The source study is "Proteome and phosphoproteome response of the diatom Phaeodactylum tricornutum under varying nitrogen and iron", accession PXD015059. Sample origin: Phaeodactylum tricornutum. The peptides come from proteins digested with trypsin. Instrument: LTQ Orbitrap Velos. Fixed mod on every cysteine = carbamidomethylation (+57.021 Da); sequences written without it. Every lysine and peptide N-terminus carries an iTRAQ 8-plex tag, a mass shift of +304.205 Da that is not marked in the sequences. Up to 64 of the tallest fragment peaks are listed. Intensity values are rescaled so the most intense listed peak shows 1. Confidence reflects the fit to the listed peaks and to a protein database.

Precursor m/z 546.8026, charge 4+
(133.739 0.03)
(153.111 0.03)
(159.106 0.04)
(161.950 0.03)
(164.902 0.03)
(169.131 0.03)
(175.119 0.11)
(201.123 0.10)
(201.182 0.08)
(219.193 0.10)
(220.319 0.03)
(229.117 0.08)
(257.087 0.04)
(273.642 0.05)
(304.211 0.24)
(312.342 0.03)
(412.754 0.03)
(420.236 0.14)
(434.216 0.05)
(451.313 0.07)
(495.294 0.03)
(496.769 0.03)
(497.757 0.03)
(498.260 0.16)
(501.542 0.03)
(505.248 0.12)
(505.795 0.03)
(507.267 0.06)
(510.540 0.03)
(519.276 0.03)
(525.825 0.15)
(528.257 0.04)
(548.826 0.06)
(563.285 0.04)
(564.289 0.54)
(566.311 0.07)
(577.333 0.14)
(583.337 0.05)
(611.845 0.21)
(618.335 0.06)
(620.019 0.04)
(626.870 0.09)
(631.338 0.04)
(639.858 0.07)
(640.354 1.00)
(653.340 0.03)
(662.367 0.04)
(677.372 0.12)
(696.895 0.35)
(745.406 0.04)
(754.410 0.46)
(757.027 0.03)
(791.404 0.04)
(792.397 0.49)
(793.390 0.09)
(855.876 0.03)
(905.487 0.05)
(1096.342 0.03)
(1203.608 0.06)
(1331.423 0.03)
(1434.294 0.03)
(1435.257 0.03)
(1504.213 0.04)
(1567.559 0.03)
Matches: {"DSGIDLGGDKLAMQR": "99%"}
PTMs: only the fixed ones | Chemical formula: C78[13C]14H158N26[15N]2O30S | Calculated mass: 2183.1830 Da | Intensity explained: 64% | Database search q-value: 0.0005 | Taxon: Phaeodactylum tricornutum
Identified fragments: y1 +R (175.12), y3 +MQ (434.22), y4 +A (505.25), y5 +L (618.34), y6(2+) +K (525.83), y7(2+) +D (583.34), y8(2+) +G (611.85), y9(2+) +G (640.35), y10(2+) +L (696.90), y11(2+) +D (754.41), b1 +D (420.24), b2 +S (507.27), b3 +G (564.29), b4 +I (677.37), b5 +D (792.40), b6 +L (905.49), y11-18(2+) (745.41), int. ID-28 (201.12), int. ID (229.12)